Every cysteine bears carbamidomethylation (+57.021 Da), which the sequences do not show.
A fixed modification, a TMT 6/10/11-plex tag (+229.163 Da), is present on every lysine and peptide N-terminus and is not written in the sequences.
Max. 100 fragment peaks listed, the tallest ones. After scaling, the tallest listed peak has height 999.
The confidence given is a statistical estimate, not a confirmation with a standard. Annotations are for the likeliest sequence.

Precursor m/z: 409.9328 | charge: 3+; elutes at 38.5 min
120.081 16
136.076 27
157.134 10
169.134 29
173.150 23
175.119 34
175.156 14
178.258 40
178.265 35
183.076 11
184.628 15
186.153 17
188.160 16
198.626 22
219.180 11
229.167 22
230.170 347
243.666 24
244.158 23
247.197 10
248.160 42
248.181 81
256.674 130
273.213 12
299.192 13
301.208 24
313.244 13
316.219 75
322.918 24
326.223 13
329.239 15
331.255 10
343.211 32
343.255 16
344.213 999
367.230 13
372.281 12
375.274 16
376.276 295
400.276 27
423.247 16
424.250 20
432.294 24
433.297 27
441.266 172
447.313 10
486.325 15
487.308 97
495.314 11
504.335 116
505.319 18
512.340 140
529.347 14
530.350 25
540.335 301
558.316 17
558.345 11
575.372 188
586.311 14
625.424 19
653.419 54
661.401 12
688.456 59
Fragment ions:
- b(1), 344.213
- cleaved tag, 230.170
- b(3), 540.335
- y(1), 376.276
- y(3), 575.372
- b(2), 441.266
- a(3), 512.340
- y(2), 504.335
- y(2)-NH3, 487.308
- a(1), 316.219
- y(4), 688.456
- b(4), 653.419
- y(2)-NH3++, 244.158
- a(4), 625.424
- y(2)-H2O, 486.325
- y(3)-NH3, 558.345
Top hit: NPVIAQK
Estimated probability: 99%
Bonds covered: 6 of 6 | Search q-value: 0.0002 | Residues the ladder does not order: none

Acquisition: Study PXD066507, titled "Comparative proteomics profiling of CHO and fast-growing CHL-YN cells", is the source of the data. This one is from Cricetulus griseus. Experimental condition: tmt channels: CHO-K1-IgG cells, CHL-YN-IgG cells, lung tissue (triplicates); fraction: 12. Protease for the digest: trypsin. Instrument used: Orbitrap Fusion Lumos. Fragmentation used: HCD.